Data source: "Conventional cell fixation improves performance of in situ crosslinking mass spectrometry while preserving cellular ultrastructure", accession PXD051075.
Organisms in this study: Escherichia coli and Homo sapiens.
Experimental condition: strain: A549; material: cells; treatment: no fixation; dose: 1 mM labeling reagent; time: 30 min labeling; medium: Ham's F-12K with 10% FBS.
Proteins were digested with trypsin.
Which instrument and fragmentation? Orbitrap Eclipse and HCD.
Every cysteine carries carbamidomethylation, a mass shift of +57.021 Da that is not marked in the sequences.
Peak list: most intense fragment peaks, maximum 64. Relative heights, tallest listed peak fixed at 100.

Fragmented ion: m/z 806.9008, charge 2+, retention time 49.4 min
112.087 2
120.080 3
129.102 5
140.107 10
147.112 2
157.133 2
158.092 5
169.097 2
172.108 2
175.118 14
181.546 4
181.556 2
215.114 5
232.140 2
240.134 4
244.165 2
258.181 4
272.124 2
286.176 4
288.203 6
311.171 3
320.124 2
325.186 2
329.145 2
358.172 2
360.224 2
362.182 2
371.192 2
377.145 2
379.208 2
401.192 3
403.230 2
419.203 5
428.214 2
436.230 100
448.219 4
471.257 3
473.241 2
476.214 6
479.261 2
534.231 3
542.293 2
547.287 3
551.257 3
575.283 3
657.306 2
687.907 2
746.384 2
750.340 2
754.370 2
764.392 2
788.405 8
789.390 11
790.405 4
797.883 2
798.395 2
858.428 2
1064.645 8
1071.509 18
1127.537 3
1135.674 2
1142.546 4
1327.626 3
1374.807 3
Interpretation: K[+56.0262]TGQAPGYSYTAANK [tentative]
Observed mass: 1611.787 Da
What each peak is: y_1 147.112, y_4 403.230, y_7 754.370, y_10 1071.509, y_11 1142.546, y_13 1327.626, b_2 286.176, b_4 471.257, b_5 542.293, y_1-18 129.102, b_3-18 325.186, a_1 157.133, a_2 258.181, parent-17(2+) 798.395